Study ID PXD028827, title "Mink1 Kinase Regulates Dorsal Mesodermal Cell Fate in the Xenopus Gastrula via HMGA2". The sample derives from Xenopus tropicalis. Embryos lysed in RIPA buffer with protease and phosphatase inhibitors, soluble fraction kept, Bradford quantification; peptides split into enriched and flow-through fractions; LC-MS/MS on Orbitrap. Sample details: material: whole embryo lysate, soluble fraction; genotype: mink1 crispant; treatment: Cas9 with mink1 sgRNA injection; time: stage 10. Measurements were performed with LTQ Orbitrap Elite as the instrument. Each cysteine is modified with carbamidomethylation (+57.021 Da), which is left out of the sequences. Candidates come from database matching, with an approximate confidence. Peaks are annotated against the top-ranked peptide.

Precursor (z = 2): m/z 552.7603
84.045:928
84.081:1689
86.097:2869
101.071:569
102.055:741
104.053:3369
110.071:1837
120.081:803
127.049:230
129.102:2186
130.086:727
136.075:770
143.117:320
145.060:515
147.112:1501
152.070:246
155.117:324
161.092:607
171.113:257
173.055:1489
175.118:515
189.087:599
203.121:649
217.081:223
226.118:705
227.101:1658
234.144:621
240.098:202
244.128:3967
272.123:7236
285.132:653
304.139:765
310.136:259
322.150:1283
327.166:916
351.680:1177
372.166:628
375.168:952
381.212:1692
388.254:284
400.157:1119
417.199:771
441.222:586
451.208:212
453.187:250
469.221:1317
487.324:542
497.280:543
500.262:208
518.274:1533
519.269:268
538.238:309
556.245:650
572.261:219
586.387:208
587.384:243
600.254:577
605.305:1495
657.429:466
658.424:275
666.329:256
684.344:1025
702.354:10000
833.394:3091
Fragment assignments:
y1 147.112
y2 234.144
y3 381.212
y4 518.274
y5 605.305
y6 702.354
y6++ 351.680
y7 833.394
y7++ 417.199
b2 173.055
b3 272.123
y1-H2O 129.102
y1-NH3 130.086
y4-H2O 500.262
y6-H2O 684.344
a2 145.060
a3 244.128
internal-HF 285.132
internal-PSH-H2O 304.139
internal-PSH 322.150
internal-SHF 372.166
internal-MPSH 453.187
internal-PSHF 469.221
internal-PSHFS 556.245
immonium K-NH3 84.081
immonium M 104.053
immonium H 110.071
immonium F 120.081
y4 M+1 519.269
Proposed peptide: N[Deamidated]GVMPSHFSK (very high, 99%)
Mods: deamidation on N1
Share of listed intensity explained: 72%
Observed mass: 1103.506 Da
Order taken from the database: N1-G2